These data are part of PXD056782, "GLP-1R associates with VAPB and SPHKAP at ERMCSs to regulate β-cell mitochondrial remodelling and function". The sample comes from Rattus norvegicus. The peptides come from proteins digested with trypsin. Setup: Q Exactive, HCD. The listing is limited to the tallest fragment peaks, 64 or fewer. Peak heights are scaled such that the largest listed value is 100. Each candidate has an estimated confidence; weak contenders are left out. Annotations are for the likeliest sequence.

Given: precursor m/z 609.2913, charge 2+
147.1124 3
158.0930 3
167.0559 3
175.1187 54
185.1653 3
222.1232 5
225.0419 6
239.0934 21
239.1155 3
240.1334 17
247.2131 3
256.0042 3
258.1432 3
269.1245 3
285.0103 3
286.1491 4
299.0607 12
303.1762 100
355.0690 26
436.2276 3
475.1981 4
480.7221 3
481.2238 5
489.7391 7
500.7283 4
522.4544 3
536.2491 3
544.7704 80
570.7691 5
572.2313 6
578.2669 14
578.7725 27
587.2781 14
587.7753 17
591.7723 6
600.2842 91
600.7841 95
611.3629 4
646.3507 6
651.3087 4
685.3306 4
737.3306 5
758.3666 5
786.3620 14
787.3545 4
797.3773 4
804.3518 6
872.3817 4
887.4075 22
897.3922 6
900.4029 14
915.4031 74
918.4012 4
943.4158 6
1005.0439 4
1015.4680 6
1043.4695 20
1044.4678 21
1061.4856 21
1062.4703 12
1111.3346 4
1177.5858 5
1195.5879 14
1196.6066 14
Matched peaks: {"175.1187": "y1 +R", "303.1762": "y2 +Q", "646.3507": "y5 +ITE", "797.3773": "y6 +E[Cation:Na]", "480.7221": "y7++ +Y", "544.7704": "y8++ +K", "258.1432": "b2 +EK", "572.2313": "b4 +YE[Cation:Na]", "786.3620": "b6 +IT", "915.4031": "b7 +E", "1043.4695": "b8 +Q", "158.0930": "y1-NH3", "286.1491": "y2-NH3", "943.4158": "y7-NH3", "240.1334": "b2-H2O", "897.3922": "b7-H2O", "758.3666": "a6", "887.4075": "a7", "1015.4680": "a8", "600.2842": "precursor-H2O++", "600.7841": "precursor-NH3++", "1044.4678": "b8 iso1"}
Sequence: EKYEITEQR with a sodium ion in place of a proton (+21.982 Da); the site is not settled
How sure: 90%
Also possible: none found
Observed mass: 1216.568 Da